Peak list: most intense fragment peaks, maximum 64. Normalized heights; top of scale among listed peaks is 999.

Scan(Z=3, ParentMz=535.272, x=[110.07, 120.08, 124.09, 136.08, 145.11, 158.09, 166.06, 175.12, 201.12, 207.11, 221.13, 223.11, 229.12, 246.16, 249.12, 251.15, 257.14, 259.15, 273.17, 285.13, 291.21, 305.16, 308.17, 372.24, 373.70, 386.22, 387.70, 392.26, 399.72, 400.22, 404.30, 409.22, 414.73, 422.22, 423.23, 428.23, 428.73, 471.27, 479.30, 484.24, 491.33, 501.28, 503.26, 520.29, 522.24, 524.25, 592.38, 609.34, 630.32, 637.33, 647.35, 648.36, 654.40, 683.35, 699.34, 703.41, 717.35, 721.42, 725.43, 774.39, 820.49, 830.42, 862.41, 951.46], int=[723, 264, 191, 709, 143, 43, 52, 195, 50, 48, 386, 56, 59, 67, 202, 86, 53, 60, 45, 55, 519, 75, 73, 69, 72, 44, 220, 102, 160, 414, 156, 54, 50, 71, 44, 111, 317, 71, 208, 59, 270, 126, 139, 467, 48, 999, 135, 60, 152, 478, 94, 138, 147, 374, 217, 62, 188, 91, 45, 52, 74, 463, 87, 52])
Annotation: imm H = 110.07, imm F = 120.08, imm Y = 136.08, tag ion = 145.11, y1-17 = 158.09, y1 = 175.12, int DI-28 = 201.12, int TF-28 = 221.13, int DI = 229.12, b1 = 246.16, int TF = 249.12, int IH = 251.15, int HF-28 = 257.14, int HF = 285.13, y2-17 = 305.16, b5^2 = 387.70, b2 = 409.22, y3 = 423.23, y7^2 = 484.24, y4-17 = 503.26, y4 = 520.29, b3 = 524.25, a4 = 609.34, b4 = 637.33, y5 = 683.35, b5 = 774.39, y6 = 830.42
Shortlist:
- [iTRAQ4plex]-TYDIHFYPTFR, confident, 99%
Modifications: an iTRAQ 4-plex tag on the N-terminus
Chemical formula: C75[13C]3H106N17[15N]O19
Monoisotopic mass: 1602.7953 Da
Explained intensity: 58%
Bonds covered: 9 of 10
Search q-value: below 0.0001
Neutral mass: 1602.794 Da
Order not fixed by the main ion series: T9-F10

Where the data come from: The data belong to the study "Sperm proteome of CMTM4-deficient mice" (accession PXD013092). The sample was prepared from Mus musculus. Conditions of this sample: material: sperm; itraq mix: Cmtm4 knockout and wild type. Enzyme used for proteolysis: trypsin. The instrument in this experiment was Q Exactive.